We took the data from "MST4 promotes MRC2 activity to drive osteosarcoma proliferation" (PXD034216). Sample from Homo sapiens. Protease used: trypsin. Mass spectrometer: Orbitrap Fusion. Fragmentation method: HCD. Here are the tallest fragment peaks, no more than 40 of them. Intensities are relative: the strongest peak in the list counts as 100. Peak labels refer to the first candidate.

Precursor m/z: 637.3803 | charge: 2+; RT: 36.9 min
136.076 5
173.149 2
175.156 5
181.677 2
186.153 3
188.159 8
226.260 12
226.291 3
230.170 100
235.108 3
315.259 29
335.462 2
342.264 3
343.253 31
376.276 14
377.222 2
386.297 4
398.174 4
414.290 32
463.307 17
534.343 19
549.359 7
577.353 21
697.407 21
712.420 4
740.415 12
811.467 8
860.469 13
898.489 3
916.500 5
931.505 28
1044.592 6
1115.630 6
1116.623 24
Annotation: 376.276 [y1], 463.307 [y2], 534.343 [y3], 697.407 [y4], 860.469 [y5], 931.505 [y6], 343.253 [b1], 414.290 [b2], 577.353 [b3], 740.415 [b4], 898.489 [b6], 315.259 [a1], 386.297 [a2], 549.359 [a3], 712.420 [a4], 235.108 [internal-AY], 136.076 [immonium Y], 230.170 [intact tag]
Proposed peptides:
- [+229.1629]-IAYYASK[+229.1629], high, 99%
Modified residues: a TMT 6/10/11-plex tag on the N-terminus and a TMT 6/10/11-plex tag on K7 | Chemical formula: C55[13C]8H98N10[15N]2O15 | Monoisotopic mass: 1272.7484 Da | Intensity explained: 79% | Protein match: Transmembrane protein 230 (TMEM230, Q96A57) | Location: 99-105 | Protein's organism: Homo sapiens | Observed mass: 1272.746 Da | Order not fixed by the main ion series: none